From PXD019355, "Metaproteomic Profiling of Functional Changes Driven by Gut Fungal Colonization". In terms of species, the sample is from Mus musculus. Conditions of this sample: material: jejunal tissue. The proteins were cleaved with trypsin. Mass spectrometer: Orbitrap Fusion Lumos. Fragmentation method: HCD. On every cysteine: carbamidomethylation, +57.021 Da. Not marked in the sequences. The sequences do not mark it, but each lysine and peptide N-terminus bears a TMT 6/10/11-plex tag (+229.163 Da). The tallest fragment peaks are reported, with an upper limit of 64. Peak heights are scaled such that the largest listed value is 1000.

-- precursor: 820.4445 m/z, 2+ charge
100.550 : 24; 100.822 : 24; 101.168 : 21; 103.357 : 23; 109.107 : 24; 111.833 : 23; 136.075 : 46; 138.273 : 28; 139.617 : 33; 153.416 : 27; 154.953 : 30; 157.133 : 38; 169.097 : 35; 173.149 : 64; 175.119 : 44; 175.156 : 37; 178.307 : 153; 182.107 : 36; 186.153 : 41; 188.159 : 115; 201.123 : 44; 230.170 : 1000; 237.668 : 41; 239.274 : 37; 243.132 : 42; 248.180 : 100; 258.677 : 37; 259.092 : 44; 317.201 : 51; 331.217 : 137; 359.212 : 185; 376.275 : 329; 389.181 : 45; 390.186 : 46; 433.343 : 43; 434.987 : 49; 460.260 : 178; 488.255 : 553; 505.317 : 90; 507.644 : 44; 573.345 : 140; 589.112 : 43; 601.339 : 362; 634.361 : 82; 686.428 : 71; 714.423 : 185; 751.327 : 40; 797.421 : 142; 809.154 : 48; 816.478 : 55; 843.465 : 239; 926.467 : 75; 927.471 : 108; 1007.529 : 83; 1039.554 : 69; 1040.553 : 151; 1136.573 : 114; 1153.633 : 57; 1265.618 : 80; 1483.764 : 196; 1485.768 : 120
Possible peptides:
* EELLEYEEK 99%
Share of listed intensity explained: 62%
Bonds covered: 8 of 8
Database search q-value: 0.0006
Protein's organism: Mus musculus
Residues whose order the peaks leave open: none
Fragment assignments: Y immonium = 136.08 | whole tag = 230.17 | int. EL = 243.13 | int. EE = 259.09 | a1 = 331.22 | b1 = 359.21 | y1 = 376.28 | a2 = 460.26 | b2 = 488.26 | y2 = 505.32 | a3 = 573.35 | b3 = 601.34 | y3 = 634.36 | a4 = 686.43 | b4 = 714.42 | y4 = 797.42 | b5 = 843.47 | y5 = 926.47 | y6 = 1039.55